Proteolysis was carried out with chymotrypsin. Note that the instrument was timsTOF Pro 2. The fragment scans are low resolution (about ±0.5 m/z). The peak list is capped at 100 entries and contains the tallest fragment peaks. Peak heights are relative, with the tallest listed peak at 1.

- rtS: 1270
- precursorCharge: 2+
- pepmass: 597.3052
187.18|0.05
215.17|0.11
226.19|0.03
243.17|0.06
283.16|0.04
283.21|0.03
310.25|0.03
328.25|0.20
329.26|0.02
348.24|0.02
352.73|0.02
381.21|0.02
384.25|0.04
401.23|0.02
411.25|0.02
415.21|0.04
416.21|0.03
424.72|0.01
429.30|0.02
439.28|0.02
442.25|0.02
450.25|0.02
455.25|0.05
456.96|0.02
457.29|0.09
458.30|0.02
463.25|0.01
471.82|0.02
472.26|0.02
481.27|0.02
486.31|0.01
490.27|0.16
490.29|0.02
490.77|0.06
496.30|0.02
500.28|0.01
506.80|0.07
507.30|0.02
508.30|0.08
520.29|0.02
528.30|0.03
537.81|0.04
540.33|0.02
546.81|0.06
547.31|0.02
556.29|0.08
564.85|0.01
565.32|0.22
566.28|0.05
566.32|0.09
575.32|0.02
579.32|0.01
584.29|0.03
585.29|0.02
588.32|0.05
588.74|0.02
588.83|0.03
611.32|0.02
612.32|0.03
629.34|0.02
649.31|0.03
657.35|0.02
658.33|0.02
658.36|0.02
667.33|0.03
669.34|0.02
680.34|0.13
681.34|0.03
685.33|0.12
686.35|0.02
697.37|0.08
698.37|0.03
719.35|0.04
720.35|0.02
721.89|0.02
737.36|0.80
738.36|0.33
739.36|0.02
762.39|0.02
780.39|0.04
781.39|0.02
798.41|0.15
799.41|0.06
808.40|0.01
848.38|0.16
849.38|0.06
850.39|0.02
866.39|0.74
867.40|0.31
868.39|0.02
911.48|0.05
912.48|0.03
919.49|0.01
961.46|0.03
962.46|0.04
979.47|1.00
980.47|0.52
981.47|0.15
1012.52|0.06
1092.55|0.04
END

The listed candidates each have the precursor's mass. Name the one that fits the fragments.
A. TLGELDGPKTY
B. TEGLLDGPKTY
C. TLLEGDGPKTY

Option: C; peptide: TLLEGDGPKTY. Matched b and y fragment ions: 16 for A, 13 for B and 19 for C.

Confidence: near certain
Interpreted peaks:
ion	m/z
y2 +TY	283.16
y3 +K	411.25
y4 +P	508.30
y5 +G	565.32
y6 +D	680.34
y7 +G	737.36
y8 +E	866.39
y9 +L	979.47
y10 +L	1092.55
y10^2+	546.81
b2 +TL	215.17
b3 +L	328.25
b4 +E	457.29
b6 +GD	629.34
b7 +G	686.35
b9 +PK	911.48
b10 +T	1012.52
y5-18	547.31
y7-18	719.35
y8-18	848.38
y9-18	961.46
y9-17	962.46
b3-18	310.25
b4-18	439.28
a2	187.18
a7	658.33
y4-18 or y9^2+	490.27
p-18^2+	588.32
b4 13C	458.30
y5 13C	566.28
y6 13C	681.34
y7 13C	738.36
y8 13C	867.40
b9 13C	912.48
y9 13C	980.47